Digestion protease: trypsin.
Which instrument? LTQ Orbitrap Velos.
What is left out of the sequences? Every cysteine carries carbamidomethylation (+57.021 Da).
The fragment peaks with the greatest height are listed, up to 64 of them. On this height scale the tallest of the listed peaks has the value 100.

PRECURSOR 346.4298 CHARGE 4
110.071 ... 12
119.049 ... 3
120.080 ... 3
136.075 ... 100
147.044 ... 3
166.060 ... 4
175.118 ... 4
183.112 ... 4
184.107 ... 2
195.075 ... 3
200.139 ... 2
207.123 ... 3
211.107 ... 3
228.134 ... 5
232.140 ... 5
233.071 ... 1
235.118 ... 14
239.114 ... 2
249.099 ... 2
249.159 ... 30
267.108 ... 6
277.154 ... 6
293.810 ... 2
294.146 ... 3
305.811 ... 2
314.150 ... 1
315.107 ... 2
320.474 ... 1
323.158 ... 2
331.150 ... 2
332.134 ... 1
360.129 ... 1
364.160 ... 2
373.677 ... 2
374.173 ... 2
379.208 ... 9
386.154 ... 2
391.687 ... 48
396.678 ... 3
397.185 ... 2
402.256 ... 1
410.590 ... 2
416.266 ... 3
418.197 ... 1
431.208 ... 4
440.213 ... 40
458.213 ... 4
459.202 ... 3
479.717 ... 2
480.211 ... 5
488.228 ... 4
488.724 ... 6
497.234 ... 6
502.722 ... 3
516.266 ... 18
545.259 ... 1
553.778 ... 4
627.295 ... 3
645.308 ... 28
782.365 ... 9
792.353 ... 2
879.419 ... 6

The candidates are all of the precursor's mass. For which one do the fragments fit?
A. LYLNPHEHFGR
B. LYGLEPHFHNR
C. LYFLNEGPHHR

(A)
Matching the b and y ions to the spectrum gives 14 for A, 3 for B and 3 for C.

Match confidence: confident
Fragment assignments:
175.118,y1
232.140,y2
379.208,y3
516.266,y4
645.308,y5
323.158,y5++
782.365,y6
391.687,y6++
879.419,y7
440.213,y7++
293.810,y7+++
497.234,y8++
553.778,y9++
277.154,b2
627.295,y5-H2O
314.150,y5-H2O++
431.208,y7-H2O++
488.228,y8-H2O++
488.724,y8-NH3++
545.259,y9-NH3++
249.159,a2
200.139,int(LN-CO)
207.123,int(PH-CO)
228.134,int(LN)
235.118,int(PH)
239.114,int(HE-CO)
249.099,int(HE-H2O)
267.108,int(HE)
364.160,int(PHE)
110.071,imm. H
120.080,imm. F
136.075,imm. Y